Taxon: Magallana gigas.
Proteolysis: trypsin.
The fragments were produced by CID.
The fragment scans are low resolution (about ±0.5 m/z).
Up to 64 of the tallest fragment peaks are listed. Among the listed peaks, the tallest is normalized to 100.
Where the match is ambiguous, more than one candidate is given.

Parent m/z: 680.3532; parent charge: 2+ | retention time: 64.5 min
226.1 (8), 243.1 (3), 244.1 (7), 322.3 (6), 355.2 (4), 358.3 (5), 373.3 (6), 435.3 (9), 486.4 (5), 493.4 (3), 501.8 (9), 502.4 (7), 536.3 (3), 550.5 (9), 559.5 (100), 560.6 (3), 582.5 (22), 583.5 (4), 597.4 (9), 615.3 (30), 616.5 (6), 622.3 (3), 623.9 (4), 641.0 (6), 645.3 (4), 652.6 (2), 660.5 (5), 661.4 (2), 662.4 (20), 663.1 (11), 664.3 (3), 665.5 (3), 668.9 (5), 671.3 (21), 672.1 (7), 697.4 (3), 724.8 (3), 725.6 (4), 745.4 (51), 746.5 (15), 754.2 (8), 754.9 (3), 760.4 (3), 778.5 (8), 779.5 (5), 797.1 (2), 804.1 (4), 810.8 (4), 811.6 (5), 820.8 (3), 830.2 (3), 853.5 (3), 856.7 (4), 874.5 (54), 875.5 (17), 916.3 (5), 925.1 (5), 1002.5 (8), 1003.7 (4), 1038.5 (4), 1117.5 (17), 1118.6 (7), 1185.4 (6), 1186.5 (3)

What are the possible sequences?
LEDKEYFLFR [0.99]

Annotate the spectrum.
b2-NH3 226.1
b2 243.1
y2 322.3
b3 358.3
y5++ 373.3
y3 435.3
b4 486.4
y7++ 501.8
y8-H2O++ 550.5
y8++ 559.5
y4 582.5
y4 isotope 583.5
b5-H2O 597.4
b5 615.3
b5 isotope 616.5
y9++ 623.9
precursor-H2O++ 671.3
y5 745.4
y5 isotope 746.5
b6-H2O 760.4
b6 778.5
b6 isotope 779.5
y6 874.5
y6 isotope 875.5
y7 1002.5
y7 isotope 1003.7
b8 1038.5
y8 1117.5
y8 isotope 1118.6

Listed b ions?
b2, b3, b4, b5, b6 and b8.

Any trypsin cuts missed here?
1 missed, following K4.